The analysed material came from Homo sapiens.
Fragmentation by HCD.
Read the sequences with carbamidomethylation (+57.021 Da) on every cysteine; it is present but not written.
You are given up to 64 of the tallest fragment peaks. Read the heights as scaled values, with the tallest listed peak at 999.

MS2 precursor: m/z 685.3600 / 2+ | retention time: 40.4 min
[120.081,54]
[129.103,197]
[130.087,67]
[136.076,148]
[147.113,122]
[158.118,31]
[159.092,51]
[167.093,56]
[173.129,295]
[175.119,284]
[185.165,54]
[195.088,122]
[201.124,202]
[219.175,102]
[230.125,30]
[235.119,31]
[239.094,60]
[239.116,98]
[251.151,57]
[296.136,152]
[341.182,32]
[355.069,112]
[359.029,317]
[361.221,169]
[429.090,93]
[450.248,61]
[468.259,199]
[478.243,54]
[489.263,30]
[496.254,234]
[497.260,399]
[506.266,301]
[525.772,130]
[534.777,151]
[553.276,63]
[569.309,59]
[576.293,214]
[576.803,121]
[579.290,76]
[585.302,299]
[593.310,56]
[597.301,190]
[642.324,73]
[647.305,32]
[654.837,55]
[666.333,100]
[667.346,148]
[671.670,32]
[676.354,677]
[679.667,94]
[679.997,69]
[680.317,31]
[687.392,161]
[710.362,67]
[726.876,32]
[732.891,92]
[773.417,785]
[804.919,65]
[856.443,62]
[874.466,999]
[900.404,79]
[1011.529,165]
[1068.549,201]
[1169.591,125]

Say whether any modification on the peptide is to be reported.
None to report.

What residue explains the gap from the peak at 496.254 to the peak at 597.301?
Observed difference: 101.047. Matching residue: threonine (T). Residue mass: 101.048.

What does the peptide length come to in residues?
Residue count: 13.

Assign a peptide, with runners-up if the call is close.
SLTGHTSPVESVR
P(correct): 0.99

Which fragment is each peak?
167.093: int GH-CO
173.129: a2
175.119: y1
195.088: int GH
201.124: b2
239.116: int HT
296.136: int TGH
341.182: b4-H2O
361.221: y3
468.259: a5
478.243: b5-H2O
496.254: b5
497.260: y9-H2O++
506.266: y9++
525.772: y10-H2O++
534.777: y10++
569.309: a6
576.293: y11-H2O++
579.290: b6-H2O
585.302: y11++
597.301: b6
676.354: prec-H2O++
773.417: y7
874.466: y8
1011.529: y9
1068.549: y10
1169.591: y11

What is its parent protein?
Katanin p80 WD40 repeat-containing subunit B1 (KATNB1, Q9BVA0), residues 58 to 70.

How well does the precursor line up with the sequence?
Against the calculated m/z of 685.3571, the error is +4.2 ppm.